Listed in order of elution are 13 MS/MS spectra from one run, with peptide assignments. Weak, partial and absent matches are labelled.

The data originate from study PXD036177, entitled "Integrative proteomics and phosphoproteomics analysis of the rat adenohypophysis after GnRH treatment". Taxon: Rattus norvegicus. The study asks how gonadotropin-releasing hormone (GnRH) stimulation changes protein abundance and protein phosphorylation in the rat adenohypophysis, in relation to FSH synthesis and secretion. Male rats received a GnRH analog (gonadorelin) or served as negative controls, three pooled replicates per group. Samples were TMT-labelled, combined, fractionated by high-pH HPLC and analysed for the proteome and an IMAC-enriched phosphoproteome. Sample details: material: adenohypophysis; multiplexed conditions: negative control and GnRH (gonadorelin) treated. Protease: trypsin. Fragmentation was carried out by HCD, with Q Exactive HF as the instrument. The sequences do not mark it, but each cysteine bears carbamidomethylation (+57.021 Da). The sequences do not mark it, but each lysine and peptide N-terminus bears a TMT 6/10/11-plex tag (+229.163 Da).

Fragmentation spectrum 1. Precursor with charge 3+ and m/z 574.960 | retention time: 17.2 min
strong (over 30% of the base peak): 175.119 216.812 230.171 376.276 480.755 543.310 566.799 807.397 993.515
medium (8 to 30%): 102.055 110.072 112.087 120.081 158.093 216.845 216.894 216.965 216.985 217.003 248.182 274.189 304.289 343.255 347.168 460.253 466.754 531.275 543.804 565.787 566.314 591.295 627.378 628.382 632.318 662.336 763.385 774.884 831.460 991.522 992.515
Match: REGTGTETAMIGDR [99%]
Modified residues: only the fixed ones; Explained intensity: 45%; Organism: Rattus norvegicus
Peak labels: 175.119 y1 | 347.168 y3 | 460.253 y4 | 591.295 y5 | 662.336 y6 | 763.385 y7 | 831.460 b6 | 480.755 b7 2+ | 531.275 b8 2+ | 566.799 b9 2+ | 632.318 b10 2+ | 774.884 b13 2+ | 158.093 y1-NH3 | 102.055 immonium E | 112.087 immonium R-NH3 | 230.171 whole tag

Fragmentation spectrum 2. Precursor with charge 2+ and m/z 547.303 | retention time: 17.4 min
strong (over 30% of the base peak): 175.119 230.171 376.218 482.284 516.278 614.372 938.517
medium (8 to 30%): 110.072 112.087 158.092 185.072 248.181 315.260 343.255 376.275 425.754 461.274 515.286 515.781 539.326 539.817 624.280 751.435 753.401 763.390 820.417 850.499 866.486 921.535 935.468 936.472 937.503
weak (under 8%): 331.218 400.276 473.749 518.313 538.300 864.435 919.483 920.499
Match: TFGGGGGGVR [90%]
Modified residues: only the fixed ones; Explained intensity: 20%; Organism: Rattus norvegicus
Peak labels: 175.119 y1 | 331.218 b1 | 763.390 b7 | 820.417 b8 | 919.483 b9 | 158.092 y1-NH3 | 538.300 p-H2O 2+ | 112.087 immonium R-NH3 | 230.171 whole tag

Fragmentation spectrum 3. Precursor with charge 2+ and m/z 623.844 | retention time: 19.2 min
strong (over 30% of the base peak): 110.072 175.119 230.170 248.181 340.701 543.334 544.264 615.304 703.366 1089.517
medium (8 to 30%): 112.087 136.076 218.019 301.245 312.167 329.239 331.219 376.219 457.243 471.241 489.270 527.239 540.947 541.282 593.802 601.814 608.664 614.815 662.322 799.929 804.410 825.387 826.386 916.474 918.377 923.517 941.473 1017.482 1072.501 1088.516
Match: TLATCAAGPR [60%]
Peak labels: 175.119 y1 | 916.474 y9 | 331.219 b1 | 312.167 y3-NH3 | 112.087 immonium R-NH3 | 230.170 whole tag
Likely interfering peptide: VCVDTHMR (2+), giving 489.270 b2 | 544.264 y4 | 703.366 b4 | 804.410 b5 | 941.473 b6

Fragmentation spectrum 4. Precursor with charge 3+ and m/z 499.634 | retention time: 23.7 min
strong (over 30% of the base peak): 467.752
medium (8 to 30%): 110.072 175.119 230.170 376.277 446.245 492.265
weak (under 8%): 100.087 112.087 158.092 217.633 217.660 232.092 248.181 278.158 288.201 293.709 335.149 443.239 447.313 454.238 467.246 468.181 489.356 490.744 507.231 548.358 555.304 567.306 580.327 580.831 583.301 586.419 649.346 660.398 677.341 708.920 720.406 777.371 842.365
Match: HAELSGSPLK [90%]
Modified residues: only the fixed ones; Explained intensity: 17%; Organism: Rattus norvegicus
Peak labels: 376.277 y1 | 489.356 y2 | 586.419 y3 | 293.709 y3 2+ | 567.306 b3 | 110.072 immonium H | 230.170 whole tag

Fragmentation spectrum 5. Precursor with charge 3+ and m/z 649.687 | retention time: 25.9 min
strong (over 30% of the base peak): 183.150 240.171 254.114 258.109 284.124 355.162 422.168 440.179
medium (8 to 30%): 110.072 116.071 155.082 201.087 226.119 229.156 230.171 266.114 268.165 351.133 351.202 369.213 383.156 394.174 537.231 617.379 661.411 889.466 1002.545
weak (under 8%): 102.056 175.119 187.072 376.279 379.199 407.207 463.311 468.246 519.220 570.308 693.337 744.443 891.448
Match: NEYGPVLHM[+15.9949]PTSK [90%]
Modified residues: oxidation on M9; Explained intensity: 15%; Organism: Rattus norvegicus
Peak labels: 376.279 y1 | 463.311 y2 | 661.411 y4 | 693.337 b4 | 889.466 b6 | 1002.545 b7 | 570.308 b8 2+ | 744.443 y5-CH4SO | 102.056 immonium E | 110.072 immonium H | 230.171 whole tag

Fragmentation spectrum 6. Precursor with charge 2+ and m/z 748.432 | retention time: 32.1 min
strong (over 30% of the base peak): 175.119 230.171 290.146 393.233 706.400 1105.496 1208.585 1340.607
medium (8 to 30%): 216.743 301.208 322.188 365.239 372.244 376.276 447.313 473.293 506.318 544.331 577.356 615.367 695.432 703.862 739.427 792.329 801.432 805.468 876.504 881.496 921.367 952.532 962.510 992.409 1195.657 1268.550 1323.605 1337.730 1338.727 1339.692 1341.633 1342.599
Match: AATAAADFTAK [99%]
Modified residues: only the fixed ones; Explained intensity: 30%
Peak labels: 376.276 y1 | 447.313 y2 | 695.432 y4 | 881.496 y6 | 952.532 y7 | 1195.657 y10 | 301.208 b1 | 372.244 b2 | 473.293 b3 | 544.331 b4 | 615.367 b5 | 801.432 b7 | 739.427 p-H2O 2+ | 230.171 whole tag
Likely interfering peptide: YLAEVACGDDR (2+), giving 175.119 y1 | 290.146 y2 | 506.318 b2 | 577.356 b3 | 706.400 b4 | 792.329 y7 | 805.468 b5 | 876.504 b6 | 992.409 y9 | 1105.496 y10 | 1208.585 b9 | 1323.605 b10

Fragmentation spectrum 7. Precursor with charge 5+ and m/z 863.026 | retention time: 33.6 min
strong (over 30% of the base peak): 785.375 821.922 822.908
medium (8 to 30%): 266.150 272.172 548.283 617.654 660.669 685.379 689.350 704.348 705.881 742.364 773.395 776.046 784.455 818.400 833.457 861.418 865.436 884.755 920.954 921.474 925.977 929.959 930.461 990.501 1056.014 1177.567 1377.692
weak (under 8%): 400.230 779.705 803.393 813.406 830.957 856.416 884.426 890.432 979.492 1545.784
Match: EEHYHQKPEVDEMNEVESPPAPEETHVWVQPR [90%]
Modified residues: only the fixed ones; Explained intensity: 82%; Organism: Rattus norvegicus
Peak labels: 272.172 y2 | 400.230 y3 | 685.379 y5 | 784.455 y6 | 1377.692 y11 | 689.350 y11 2+ | 1545.784 y13 | 773.395 y13 2+ | 821.922 y14 2+ | 548.283 y14 3+ | 865.436 y15 2+ | 929.959 y16 2+ | 979.492 y17 2+ | 705.881 b7 2+ | 925.977 b11 2+ | 617.654 b11 3+ | 990.501 b12 2+ | 660.669 b12 3+ | 1056.014 b13 2+ | 704.348 b13 3+ | 742.364 b14 3+ | 1177.567 b15 2+ | 785.375 b15 3+ | 818.400 b16 3+ | 861.418 b17 3+ | 890.432 b18 3+ | 813.406 y14-NH3 2+ | 920.954 y16-H2O 2+ | 266.150 PPA internal | 930.461 y16 2+ M+1

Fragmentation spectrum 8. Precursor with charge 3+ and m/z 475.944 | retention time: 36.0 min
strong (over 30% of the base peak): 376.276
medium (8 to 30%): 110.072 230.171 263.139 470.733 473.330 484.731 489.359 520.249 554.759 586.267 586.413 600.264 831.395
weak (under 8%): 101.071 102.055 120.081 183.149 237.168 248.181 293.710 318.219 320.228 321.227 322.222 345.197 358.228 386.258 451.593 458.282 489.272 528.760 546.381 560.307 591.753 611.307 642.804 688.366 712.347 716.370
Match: M[+15.9949]TFSLQPK [80%]; or M[+15.9949]TFSQLPK [5%]
Peak labels, assuming the first: 376.276 y1 | 473.330 y2 | 237.168 y2 2+ | 712.347 b4 | 101.071 immonium Q | 120.081 immonium F | 230.171 whole tag

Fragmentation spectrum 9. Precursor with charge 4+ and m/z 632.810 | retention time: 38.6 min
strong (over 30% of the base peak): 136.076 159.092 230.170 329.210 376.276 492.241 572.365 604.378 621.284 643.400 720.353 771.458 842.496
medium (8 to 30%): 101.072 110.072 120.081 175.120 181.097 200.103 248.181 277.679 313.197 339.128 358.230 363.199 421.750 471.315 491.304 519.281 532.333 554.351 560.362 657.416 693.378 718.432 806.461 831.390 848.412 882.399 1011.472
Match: QITAQAWDGTTDYQVEETSR [99%]
Modified residues: only the fixed ones; Explained intensity: 62%; Organism: Rattus norvegicus
Peak labels: 175.120 y1 | 363.199 y3 | 492.241 y4 | 621.284 y5 | 720.353 y6 | 848.412 y7 | 1011.472 y8 | 358.230 b1 | 471.315 b2 | 572.365 b3 | 643.400 b4 | 771.458 b5 | 842.496 b6 | 831.390 y7-NH3 | 554.351 b3-H2O | 200.103 AQ internal | 101.072 immonium Q | 136.076 immonium Y | 159.092 immonium W | 230.170 whole tag

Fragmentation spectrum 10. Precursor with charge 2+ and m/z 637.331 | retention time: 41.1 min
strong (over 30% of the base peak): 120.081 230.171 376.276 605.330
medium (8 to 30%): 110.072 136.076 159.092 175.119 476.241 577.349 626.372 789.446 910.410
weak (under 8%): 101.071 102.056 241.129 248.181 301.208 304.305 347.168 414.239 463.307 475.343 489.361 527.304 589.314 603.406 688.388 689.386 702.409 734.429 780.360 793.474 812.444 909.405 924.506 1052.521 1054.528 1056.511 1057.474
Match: MDILSYM[+15.9949]R [90%]
Modified residues: oxidation on M7; Explained intensity: 41%; Organism: Rattus norvegicus
Peak labels: 175.119 y1 | 476.241 b2 | 589.314 b3 | 702.409 b4 | 789.446 b5 | 605.330 p-CH4SO 2+ | 136.076 immonium Y | 230.171 whole tag

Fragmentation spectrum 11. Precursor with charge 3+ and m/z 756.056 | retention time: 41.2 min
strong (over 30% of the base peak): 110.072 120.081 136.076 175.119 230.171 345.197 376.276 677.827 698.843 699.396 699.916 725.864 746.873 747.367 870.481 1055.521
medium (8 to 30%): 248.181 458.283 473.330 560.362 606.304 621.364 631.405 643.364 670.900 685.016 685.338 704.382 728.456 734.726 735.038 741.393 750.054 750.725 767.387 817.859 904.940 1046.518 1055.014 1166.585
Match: LDTPVDYFYRPETQHR [90%]
Modified residues: only the fixed ones; Explained intensity: 34%; Organism: Rattus norvegicus
Peak labels: 175.119 y1 | 767.387 y6 | 698.843 y10 2+ | 904.940 y14 2+ | 458.283 b2 | 870.481 b6 | 1046.518 b15 2+ | 741.393 b10-H2O 2+ | 750.054 p-H2O 3+ | 110.072 immonium H | 120.081 immonium F | 136.076 immonium Y | 230.171 whole tag

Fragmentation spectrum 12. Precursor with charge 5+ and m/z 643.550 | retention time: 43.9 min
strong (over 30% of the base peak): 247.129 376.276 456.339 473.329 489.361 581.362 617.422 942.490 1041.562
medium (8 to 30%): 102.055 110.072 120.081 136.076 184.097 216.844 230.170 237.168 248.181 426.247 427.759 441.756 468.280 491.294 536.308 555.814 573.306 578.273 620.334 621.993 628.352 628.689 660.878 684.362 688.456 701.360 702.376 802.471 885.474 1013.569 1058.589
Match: DEVQNEGTAAEADSPLKEDGLLPK [60%]
Peak labels: 376.276 y1 | 473.329 y2 | 237.168 y2 2+ | 573.306 b3 | 701.360 b4 | 427.759 y6-NH3 2+ | 102.055 immonium E | 230.170 whole tag

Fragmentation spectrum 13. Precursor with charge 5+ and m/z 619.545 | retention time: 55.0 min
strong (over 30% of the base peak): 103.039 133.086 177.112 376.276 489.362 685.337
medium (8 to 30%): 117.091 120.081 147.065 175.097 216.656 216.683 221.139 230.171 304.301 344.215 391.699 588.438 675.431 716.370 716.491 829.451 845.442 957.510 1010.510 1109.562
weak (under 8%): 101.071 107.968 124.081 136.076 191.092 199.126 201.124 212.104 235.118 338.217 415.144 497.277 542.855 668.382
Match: NPEDPVEVPGGFLSDLNPASLQVIK [90%]
Modified residues: only the fixed ones; Explained intensity: 37%
Peak labels: 376.276 y1 | 489.362 y2 | 588.438 y3 | 716.491 y4 | 542.855 y8 2+ | 344.215 b1 | 685.337 b4 | 1010.510 b7 | 1109.562 b8 | 212.104 PGG internal | 497.277 PASLQ internal | 101.071 immonium Q | 120.081 immonium F | 230.171 whole tag